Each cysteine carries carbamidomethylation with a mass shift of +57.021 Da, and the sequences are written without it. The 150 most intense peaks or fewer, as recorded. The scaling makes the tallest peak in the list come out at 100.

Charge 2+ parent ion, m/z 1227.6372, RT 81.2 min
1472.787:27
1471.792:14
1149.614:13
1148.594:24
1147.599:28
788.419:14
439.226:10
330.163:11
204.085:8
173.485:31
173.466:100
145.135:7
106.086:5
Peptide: SEISQPVQNPNLPYVGEISGGLR, 60%
Precursor neutral mass: 2453.260 Da
Fragment annotation: {"330.163": "b3", "788.419": "y8", "1147.599": "y11", "1148.594": "y11 13C", "1471.792": "y14"}

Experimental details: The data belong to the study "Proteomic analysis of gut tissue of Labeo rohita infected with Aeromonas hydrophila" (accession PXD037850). The biological material was derived from Labeo rohita. Experimental condition: material: intestine tissue; treatment: vehicle (PBS injection); time: 48 hours post infection. The digestion used trypsin. The measurements used Orbitrap Fusion as the mass spectrometer and HCD for fragmentation.